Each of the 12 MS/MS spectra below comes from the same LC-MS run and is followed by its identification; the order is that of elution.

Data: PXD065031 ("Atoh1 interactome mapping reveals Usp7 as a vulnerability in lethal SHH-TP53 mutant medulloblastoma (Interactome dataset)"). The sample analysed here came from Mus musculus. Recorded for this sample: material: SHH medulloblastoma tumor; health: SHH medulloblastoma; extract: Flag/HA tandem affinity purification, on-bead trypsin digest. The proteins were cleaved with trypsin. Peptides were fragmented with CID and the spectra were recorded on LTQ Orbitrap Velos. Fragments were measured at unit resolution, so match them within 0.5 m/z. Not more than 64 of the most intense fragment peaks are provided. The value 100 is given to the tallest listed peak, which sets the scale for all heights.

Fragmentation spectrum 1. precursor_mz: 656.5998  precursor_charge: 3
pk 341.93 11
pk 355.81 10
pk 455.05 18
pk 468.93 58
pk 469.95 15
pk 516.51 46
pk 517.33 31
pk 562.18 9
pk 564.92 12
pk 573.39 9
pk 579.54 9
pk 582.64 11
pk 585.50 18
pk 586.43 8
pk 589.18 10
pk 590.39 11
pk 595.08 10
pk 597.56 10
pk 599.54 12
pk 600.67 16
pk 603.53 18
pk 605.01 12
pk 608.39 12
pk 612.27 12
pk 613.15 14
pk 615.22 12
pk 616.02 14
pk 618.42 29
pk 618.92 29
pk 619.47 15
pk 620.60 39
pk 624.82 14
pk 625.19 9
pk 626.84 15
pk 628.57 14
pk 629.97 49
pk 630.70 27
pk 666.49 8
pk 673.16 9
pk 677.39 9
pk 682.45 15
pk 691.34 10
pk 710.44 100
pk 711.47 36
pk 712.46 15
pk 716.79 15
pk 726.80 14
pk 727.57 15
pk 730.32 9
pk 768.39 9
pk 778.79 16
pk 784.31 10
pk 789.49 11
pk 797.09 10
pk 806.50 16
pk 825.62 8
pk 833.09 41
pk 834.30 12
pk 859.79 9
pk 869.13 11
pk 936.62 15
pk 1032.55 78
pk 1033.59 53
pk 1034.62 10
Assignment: DREDGHPEPEDEEEER
Reliability: very strong
Identified fragments: {"355.81": "b6(2+)", "468.93": "b8(2+)", "516.51": "b4 or y8(2+)", "573.39": "b5", "629.97": "y10(2+)", "682.45": "a6", "691.34": "y5", "710.44": "b6", "711.47": "b6+i", "768.39": "b13(2+)", "789.49": "b7-H2O or y6-NH3", "806.50": "y6", "833.09": "b14(2+)", "936.62": "b8", "1032.55": "y8"}

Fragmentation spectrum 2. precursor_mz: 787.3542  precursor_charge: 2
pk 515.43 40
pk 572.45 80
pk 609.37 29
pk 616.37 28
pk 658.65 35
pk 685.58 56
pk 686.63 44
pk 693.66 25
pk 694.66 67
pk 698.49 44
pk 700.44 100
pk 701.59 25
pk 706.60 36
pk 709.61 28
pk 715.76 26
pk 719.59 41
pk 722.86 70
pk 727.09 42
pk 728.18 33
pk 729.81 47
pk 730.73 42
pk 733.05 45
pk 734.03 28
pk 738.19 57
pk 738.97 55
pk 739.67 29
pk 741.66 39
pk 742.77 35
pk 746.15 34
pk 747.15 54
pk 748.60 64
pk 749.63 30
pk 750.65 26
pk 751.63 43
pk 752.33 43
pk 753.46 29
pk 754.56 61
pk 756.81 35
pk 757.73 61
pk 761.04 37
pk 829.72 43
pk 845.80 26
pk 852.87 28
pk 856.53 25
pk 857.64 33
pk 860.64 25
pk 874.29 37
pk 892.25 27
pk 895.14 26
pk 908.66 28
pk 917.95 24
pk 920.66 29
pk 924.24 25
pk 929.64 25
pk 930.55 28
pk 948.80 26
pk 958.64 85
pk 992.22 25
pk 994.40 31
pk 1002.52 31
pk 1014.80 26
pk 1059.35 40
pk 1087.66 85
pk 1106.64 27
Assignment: GEDGQEEEGAGPATVK
Reliability: strong
Identified fragments: {"515.43": "y5", "572.45": "y6", "616.37": "b6", "694.66": "y14(2+)", "700.44": "y8", "701.59": "y8+i", "829.72": "y9", "856.53": "b8-H2O", "874.29": "b8", "958.64": "y10", "1002.52": "b10", "1059.35": "b11", "1087.66": "y11"}

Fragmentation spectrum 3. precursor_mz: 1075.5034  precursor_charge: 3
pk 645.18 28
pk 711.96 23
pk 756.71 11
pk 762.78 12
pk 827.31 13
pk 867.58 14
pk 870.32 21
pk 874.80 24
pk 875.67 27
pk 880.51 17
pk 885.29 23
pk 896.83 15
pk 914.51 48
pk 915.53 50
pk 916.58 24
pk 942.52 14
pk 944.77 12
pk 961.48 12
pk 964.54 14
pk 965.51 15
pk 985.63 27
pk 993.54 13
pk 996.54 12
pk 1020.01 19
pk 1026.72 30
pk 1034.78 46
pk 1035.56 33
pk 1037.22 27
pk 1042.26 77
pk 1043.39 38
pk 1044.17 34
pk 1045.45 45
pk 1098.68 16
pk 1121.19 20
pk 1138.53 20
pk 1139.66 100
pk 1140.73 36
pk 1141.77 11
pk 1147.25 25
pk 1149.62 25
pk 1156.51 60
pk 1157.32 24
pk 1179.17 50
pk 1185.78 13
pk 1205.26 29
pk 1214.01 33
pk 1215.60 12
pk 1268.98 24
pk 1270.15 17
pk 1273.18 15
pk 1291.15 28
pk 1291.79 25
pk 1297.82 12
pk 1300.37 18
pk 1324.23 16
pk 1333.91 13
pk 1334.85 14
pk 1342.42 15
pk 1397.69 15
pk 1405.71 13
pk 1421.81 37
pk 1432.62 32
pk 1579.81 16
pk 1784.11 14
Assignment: GGGGGEQQQAGSGAPHTPQTPGQPGAPATPGTAGDK
Reliability: strong
Identified fragments: {"645.18": "y7", "870.32": "b10", "874.80": "y19(2+)", "914.51": "y10", "985.63": "y11", "993.54": "y21(2+)", "996.54": "b12-H2O", "1034.78": "b23-H2O(2+)", "1042.26": "y22(2+)", "1139.66": "y13", "1140.73": "y13+i", "1147.25": "b26-H2O(2+)", "1149.62": "y25(2+)", "1156.51": "b26(2+)", "1214.01": "y27(2+)", "1405.71": "y30(2+)", "1421.81": "y16"}

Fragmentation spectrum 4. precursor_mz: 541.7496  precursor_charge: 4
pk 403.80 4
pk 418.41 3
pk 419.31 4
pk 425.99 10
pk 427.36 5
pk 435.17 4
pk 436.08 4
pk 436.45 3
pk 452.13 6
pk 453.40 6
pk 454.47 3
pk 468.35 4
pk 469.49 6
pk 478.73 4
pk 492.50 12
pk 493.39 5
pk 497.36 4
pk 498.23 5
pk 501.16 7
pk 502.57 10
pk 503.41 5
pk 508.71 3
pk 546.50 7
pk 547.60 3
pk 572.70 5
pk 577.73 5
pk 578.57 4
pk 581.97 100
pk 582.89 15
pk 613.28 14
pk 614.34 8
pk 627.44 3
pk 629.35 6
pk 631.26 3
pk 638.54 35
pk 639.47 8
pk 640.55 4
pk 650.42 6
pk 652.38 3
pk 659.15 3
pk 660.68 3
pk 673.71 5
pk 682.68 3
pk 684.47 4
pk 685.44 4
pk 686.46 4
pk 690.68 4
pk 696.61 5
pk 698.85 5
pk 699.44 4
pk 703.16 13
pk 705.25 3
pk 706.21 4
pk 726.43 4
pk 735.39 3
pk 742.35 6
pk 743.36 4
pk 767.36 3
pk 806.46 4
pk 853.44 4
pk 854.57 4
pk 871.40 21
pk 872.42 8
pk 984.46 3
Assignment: EEKEDEEIASVADAEEDKK
Reliability: strong
Identified fragments: {"425.99": "y12(3+)", "502.57": "y9(2+)", "581.97": "y11(2+)", "613.28": "b5-H2O", "638.54": "y12(2+)", "703.16": "y13(2+)", "871.40": "b7-H2O", "872.42": "b7-H2O+i"}

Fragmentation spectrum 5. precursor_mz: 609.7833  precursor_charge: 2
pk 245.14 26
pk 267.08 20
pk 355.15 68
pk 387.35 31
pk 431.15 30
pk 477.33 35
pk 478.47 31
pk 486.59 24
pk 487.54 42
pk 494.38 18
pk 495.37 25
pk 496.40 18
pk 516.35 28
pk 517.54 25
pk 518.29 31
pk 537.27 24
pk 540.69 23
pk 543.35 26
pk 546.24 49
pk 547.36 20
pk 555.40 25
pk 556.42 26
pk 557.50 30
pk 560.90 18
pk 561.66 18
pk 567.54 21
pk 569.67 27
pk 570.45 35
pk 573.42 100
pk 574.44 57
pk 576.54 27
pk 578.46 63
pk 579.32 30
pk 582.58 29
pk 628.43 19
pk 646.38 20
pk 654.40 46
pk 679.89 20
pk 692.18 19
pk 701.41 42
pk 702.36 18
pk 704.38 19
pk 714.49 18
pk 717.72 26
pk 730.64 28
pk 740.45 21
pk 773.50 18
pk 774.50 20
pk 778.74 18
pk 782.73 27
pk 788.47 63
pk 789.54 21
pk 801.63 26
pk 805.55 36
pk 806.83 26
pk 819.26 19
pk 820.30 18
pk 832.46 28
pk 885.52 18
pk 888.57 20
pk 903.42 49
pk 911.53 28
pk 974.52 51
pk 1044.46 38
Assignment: DEADSQGELVR
Reliability: very strong
Identified fragments: {"245.14": "b2", "387.35": "y3", "431.15": "b4", "516.35": "y4", "518.29": "b5", "555.40": "y5-H2O", "573.42": "y5", "646.38": "b6", "701.41": "y6", "702.36": "y6+i", "788.47": "y7", "789.54": "y7+i", "832.46": "b8", "885.52": "y8-H2O", "903.42": "y8", "974.52": "y9", "1044.46": "b10"}

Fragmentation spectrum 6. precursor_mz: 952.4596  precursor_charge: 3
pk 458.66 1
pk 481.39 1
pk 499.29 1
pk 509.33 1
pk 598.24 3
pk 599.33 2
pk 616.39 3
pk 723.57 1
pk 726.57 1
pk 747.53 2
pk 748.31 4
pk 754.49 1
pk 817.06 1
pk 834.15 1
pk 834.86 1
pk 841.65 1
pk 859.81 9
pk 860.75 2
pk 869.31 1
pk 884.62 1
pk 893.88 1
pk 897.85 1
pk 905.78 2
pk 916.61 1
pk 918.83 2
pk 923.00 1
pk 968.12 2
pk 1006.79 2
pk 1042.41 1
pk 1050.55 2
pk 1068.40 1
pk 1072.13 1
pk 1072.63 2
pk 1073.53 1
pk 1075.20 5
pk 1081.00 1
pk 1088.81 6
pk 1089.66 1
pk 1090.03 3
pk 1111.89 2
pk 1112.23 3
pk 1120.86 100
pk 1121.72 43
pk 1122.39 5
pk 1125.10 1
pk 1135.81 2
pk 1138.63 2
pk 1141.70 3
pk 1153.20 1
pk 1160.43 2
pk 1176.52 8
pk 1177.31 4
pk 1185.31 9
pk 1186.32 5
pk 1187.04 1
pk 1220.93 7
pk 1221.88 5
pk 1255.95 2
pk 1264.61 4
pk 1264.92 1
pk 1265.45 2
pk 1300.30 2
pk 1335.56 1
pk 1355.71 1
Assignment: VSAASAEPPNTLPGAHPGLSESTNPM[Oxidation]GHL
Reliability: strong
Identified fragments: {"598.24": "b7-H2O", "616.39": "b7", "859.81": "y17(2+)", "1120.86": "y22(2+)", "1185.31": "y23(2+)", "1220.93": "y24(2+)"}

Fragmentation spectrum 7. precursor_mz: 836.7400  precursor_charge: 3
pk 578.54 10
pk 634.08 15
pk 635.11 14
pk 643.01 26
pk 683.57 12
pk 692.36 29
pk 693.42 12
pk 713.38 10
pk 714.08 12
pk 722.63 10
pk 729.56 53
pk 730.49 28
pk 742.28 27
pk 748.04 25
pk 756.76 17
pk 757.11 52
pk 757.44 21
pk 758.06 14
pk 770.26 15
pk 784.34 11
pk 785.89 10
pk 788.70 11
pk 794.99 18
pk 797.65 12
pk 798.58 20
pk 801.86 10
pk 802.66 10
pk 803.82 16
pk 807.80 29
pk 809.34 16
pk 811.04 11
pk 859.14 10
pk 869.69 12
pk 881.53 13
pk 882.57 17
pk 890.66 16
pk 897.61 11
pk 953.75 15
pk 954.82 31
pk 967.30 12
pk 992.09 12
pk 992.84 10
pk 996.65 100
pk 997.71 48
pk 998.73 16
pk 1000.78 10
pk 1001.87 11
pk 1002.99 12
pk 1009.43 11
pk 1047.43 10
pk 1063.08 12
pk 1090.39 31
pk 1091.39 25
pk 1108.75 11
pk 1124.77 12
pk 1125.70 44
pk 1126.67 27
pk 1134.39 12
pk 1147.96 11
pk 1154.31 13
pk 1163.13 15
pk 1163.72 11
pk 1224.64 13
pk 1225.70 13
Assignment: SPGSGSQSSGWHEVEPGLPSPSTLK
Reliability: strong
Identified fragments: {"578.54": "b12(2+)", "643.01": "b13(2+)", "692.36": "b14(2+)", "729.56": "y7", "730.49": "y7+i", "757.11": "b15(2+)", "881.53": "y9-H2O or b18-H2O(2+)", "890.66": "b18(2+)", "954.82": "y18(2+)", "996.65": "y10", "997.71": "y10+i", "1090.39": "y21(2+)", "1125.70": "y11", "1126.67": "y11+i", "1134.39": "y22(2+)", "1224.64": "y12"}

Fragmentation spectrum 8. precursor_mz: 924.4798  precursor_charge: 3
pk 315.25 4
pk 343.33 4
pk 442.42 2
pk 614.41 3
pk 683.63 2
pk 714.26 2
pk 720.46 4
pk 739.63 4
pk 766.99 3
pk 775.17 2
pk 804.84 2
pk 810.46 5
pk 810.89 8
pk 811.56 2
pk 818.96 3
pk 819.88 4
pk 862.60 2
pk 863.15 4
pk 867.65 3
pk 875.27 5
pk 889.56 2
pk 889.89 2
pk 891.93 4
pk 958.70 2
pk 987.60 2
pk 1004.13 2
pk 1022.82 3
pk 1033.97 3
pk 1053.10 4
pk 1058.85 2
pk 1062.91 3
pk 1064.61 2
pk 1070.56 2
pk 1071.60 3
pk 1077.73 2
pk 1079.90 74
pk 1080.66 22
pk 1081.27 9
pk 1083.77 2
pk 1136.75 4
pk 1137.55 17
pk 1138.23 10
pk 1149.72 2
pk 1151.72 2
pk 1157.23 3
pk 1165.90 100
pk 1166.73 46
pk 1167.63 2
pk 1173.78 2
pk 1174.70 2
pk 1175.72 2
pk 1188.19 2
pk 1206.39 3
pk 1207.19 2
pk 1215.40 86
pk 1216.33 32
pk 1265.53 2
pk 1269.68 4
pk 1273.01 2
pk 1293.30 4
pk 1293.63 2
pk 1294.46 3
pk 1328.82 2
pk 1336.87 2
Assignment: VSGVVGDPQLALSAAHPGLGEAHNPAGHL
Reliability: strong
Identified fragments: {"343.33": "b4", "442.42": "b5", "614.41": "b7", "739.63": "y15(2+)", "775.17": "y16(2+)", "810.89": "y25(3+)", "1079.90": "y22(2+)", "1136.75": "b12", "1137.55": "y23(2+)", "1165.90": "y24(2+)", "1188.19": "b25(2+)", "1215.40": "y25(2+)", "1269.68": "y13", "1293.30": "y27(2+)"}

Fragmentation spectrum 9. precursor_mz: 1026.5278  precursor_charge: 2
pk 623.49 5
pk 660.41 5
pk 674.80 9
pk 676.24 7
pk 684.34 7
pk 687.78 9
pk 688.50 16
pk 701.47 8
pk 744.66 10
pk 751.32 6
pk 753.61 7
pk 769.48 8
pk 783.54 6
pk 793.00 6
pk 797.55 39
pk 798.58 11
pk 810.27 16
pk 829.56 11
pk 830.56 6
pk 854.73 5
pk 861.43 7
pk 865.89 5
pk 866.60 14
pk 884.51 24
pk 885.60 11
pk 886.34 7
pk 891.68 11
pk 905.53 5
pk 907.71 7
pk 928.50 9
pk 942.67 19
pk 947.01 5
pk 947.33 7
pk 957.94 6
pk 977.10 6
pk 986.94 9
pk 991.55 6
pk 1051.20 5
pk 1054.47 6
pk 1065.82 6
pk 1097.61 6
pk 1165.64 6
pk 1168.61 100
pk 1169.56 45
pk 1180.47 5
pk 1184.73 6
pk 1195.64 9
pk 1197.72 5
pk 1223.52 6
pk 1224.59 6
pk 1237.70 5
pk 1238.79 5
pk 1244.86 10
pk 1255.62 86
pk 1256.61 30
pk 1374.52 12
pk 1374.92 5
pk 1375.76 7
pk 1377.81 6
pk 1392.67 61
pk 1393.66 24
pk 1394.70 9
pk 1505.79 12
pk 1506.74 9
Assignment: AAQYLLHSPELGASEAAAPR
Reliability: strong
Identified fragments: {"660.41": "b6", "684.34": "y7-NH3", "701.47": "y7", "744.66": "y15-H2O(2+)", "753.61": "y15(2+)", "769.48": "a7", "797.55": "b7", "798.58": "b7+i", "810.27": "y16(2+)", "829.56": "y9", "830.56": "y9+i", "866.60": "b8-H2O", "884.51": "b8", "885.60": "b8+i", "891.68": "y17(2+)", "942.67": "y10", "1054.47": "y11-NH3", "1168.61": "y12", "1169.56": "y12+i", "1195.64": "a11", "1223.52": "b11", "1237.70": "y13-H2O", "1238.79": "y13-H2O+i", "1255.62": "y13", "1256.61": "y13+i", "1392.67": "y14", "1393.66": "y14+i", "1505.79": "y15", "1506.74": "y15+i"}

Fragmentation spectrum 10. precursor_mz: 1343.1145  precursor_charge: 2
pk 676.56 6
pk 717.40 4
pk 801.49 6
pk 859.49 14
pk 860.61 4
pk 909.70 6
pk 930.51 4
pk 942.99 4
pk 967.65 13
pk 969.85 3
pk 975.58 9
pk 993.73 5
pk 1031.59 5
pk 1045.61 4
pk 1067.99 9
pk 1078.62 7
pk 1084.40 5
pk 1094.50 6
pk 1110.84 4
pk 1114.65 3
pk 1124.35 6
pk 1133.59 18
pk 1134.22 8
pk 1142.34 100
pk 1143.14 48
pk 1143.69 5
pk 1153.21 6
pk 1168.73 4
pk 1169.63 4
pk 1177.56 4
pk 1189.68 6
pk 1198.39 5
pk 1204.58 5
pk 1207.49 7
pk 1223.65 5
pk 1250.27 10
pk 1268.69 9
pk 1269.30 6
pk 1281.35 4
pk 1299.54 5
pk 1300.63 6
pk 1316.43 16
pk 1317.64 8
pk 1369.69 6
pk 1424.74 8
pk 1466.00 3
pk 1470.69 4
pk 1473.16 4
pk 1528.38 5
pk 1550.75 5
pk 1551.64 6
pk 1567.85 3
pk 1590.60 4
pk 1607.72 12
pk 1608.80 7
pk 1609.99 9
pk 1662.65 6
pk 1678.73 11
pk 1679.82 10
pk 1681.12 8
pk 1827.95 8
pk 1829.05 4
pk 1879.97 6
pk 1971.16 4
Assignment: VSSEPPPLSLAGPHPGMGDAANHMGQM
Reliability: strong
Identified fragments: {"717.40": "y6", "859.49": "y8", "860.61": "y8+i", "1078.62": "b11", "1142.34": "y23(2+)", "1250.27": "y25(2+)", "1268.69": "b26(2+)", "1299.54": "y13-NH3", "1316.43": "y13", "1369.69": "b14", "1550.75": "y15", "1551.64": "y15+i", "1590.60": "y16-NH3", "1607.72": "y16", "1608.80": "y16+i", "1678.73": "y17", "1679.82": "y17+i", "1879.97": "b20-H2O"}

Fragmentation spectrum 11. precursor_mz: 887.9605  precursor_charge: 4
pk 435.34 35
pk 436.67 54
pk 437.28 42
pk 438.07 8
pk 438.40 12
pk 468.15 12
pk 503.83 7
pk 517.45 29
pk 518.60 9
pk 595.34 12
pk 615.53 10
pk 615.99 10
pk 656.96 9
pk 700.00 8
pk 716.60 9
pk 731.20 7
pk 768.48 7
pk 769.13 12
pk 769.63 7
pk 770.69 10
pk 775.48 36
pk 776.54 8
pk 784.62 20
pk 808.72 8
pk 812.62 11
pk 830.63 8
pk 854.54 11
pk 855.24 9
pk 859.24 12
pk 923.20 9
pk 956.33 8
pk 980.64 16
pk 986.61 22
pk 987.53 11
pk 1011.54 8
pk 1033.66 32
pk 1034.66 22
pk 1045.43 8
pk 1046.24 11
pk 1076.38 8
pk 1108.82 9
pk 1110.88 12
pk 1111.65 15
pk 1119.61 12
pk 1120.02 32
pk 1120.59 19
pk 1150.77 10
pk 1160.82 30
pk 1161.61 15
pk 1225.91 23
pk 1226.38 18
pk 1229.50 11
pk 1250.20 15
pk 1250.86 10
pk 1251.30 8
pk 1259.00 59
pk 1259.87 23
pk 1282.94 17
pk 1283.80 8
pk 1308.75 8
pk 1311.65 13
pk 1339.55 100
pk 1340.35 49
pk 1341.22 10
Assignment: GSHSLLPNQVPVPQLPVQSATSPDLNPPQDPYR
Reliability: strong
Identified fragments: {"435.34": "y3", "436.67": "y7(2+)", "517.45": "b10(2+)", "595.34": "b6", "615.53": "b12(2+)", "700.00": "y12(2+)", "775.48": "y6", "776.54": "y6+i", "784.62": "b15(2+)", "854.54": "y7-H2O", "986.61": "y8", "987.53": "y8+i", "1033.66": "b10", "1034.66": "b10+i", "1076.38": "b21(2+)", "1110.88": "b22-H2O(2+)", "1120.02": "b22(2+)", "1160.82": "y21(2+)", "1225.91": "b24(2+)", "1259.00": "y23(2+)", "1311.65": "y11", "1339.55": "b26(2+)"}

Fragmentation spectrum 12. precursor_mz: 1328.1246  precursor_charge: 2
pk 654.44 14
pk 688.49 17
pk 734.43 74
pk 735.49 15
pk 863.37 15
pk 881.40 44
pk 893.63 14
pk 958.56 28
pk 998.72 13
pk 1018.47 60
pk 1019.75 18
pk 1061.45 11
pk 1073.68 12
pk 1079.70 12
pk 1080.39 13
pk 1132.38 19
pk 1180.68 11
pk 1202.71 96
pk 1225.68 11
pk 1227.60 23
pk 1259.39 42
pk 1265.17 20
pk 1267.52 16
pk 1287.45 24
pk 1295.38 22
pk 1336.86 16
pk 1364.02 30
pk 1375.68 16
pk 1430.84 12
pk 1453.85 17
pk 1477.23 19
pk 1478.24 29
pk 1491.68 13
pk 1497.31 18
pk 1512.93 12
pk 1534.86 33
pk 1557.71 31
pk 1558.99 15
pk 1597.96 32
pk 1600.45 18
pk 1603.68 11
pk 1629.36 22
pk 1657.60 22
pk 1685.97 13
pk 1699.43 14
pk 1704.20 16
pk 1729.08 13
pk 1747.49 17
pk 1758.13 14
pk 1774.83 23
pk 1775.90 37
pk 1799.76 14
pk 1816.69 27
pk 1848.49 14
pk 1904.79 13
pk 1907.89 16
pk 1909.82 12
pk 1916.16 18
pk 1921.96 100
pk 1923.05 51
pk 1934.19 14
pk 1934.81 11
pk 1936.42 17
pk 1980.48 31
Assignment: FSGPASSGGYSVQLDALHFPAFEDR
Reliability: strong
Identified fragments: {"734.43": "y6", "735.49": "y6+i", "863.37": "y7-H2O", "881.40": "y7", "1018.47": "y8", "1202.71": "y10", "1225.68": "b13", "1430.84": "y12", "1453.85": "b15", "1558.99": "y13", "1657.60": "y14", "1774.83": "b18", "1904.79": "b19-NH3", "1907.89": "y16", "1921.96": "b19", "1923.05": "b19+i"}